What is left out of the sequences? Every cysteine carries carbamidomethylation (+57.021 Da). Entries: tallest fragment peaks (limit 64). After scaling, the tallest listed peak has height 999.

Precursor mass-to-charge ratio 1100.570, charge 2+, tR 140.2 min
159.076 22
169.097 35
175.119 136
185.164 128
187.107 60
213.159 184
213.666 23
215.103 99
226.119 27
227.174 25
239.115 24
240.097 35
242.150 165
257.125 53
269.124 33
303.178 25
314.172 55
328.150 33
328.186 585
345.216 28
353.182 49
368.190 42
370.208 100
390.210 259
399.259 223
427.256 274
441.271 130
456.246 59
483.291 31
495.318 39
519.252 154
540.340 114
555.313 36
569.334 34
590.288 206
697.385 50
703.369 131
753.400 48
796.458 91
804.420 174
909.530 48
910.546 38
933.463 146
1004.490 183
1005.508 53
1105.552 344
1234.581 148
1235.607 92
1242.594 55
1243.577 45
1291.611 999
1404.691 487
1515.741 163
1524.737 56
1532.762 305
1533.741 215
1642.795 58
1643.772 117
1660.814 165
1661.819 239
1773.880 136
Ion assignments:
| m/z | ion |
|---|---|
| 175.119 | y1 |
| 303.178 | y2 |
| 390.210 | y3 |
| 519.252 | y4 |
| 590.288 | y5 |
| 703.369 | y6 |
| 804.420 | y7 |
| 933.463 | y8 |
| 1004.490 | y9 |
| 1105.552 | y10 |
| 1234.581 | y11 |
| 1291.611 | y12 |
| 1404.691 | y13 |
| 1532.762 | y14 |
| 1660.814 | y15 |
| 1773.880 | y16 |
| 213.159 | b2 |
| 328.186 | b3 |
| 427.256 | b4 |
| 540.340 | b5 |
| 796.458 | b7 |
| 909.530 | b8 |
| 1515.741 | y14-NH3 |
| 1642.795 | y15-H2O |
| 1643.772 | y15-NH3 |
| 185.164 | a2 |
| 399.259 | a4 |
| 187.107 | internal-VD-CO |
| 215.103 | internal-VD |
| 242.150 | internal-LQ |
| 257.125 | internal-QQ |
| 314.172 | internal-VDV |
| 370.208 | internal-LQQ |
| 456.246 | internal-DVLQ |
| 483.291 | internal-LQQL |
| 1661.819 | y15 M+1 |
ID: LVDVLQQLGETAETLAESQR - 99%
Modifications: none | Monoisotopic mass: 2199.1383 Da | Protein match: Efflux transporter, RND family, MFP subunit (SPO1398, Q5LTL6) | Neutral mass: 2199.125 Da

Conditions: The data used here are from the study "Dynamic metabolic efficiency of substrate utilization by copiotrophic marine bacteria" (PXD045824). Species in the dataset: Alteromonas macleodii and Ruegeria pomeroyi DSS-3. Recorded for this sample: strain: DSS-3; material: cells; medium: acetate. Protease for the digest: trypsin. Recorded on Orbitrap Fusion.